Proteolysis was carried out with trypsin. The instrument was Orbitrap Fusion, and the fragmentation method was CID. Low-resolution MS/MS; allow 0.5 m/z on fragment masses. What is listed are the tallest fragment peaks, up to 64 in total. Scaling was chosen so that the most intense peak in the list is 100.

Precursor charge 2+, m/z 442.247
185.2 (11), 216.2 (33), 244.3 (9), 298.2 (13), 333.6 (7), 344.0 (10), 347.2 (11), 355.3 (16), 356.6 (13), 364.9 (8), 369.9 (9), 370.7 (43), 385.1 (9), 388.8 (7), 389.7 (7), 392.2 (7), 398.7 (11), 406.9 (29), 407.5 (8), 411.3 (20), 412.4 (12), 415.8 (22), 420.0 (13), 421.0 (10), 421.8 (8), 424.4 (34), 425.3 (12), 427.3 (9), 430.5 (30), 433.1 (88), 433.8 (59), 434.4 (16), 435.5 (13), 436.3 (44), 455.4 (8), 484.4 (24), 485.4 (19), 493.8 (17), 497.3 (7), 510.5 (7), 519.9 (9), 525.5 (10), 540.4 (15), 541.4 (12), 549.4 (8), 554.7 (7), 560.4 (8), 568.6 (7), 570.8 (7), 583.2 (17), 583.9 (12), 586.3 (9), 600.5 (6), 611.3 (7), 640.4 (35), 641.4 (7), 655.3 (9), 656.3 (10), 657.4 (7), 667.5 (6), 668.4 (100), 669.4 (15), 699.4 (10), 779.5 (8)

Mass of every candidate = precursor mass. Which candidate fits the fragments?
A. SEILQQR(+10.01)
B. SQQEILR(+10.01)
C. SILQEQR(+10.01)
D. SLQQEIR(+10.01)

B - SQQEILR(+10.01).

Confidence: very strong, 99%
Peaks accounted for:
668.4: y5
433.1: prec-18^2
216.2: b2
411.3: y3
669.4: y5 isotope
540.4: y4
298.2: y2
185.2: y1
398.7: y6^2
699.4: b6
586.3: b5
779.5: y6-17
389.7: y6-18^2